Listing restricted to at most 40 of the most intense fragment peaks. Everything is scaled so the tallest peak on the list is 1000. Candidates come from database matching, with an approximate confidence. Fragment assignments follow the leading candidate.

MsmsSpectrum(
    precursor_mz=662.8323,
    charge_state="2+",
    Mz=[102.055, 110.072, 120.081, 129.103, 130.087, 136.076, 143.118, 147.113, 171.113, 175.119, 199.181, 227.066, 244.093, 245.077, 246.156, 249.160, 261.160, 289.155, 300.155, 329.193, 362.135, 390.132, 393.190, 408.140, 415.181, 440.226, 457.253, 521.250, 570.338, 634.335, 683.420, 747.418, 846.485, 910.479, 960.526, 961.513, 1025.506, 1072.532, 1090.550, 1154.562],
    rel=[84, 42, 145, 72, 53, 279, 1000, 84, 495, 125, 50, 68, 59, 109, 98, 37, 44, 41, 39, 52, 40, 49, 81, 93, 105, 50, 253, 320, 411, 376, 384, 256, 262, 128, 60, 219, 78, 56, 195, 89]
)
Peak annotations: 102.055: imm. E | 136.076: imm. Y | 143.118: a2 | 171.113: b2 | 175.119: y1 | 227.066: internal EN(deam)-H2O | 245.077: internal EN(deam) | 246.156: y2 | 300.155: b3 | 329.193: y3-CH4SO | 390.132: internal EN(deam)Y-H2O | 393.190: y3 | 408.140: internal EN(deam)Y | 415.181: b4 | 457.253: y4-CH4SO | 521.250: y4 | 570.338: y5-CH4SO | 634.335: y5 | 683.420: y6-CH4SO | 747.418: y6 | 846.485: y7-CH4SO | 910.479: y7 | 961.513: y8-CH4SO | 1025.506: y8 | 1090.550: y9-CH4SO
ID: AVEN(deam)YLIQM(ox)AR
Assignment confidence: 99%
Theoretical neutral mass: 1323.6493 Da; Precursor error: +0.6 ppm; Explained intensity: 86%; Taxon: Mus musculus; Precursor neutral mass: 1323.650 Da; Stretches of unproven order: A1-V2

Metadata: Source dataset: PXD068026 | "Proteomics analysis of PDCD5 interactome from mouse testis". The sample was prepared from Mus musculus. Recorded for this sample: material: testis; genotype: wild type; extract: PDCD5 immunoprecipitate. The peptides come from proteins digested with trypsin. Mass spectrometer used: Q Exactive Plus. Processing: isotope clusters collapsed and converted to charge 1; other peaks left as measured.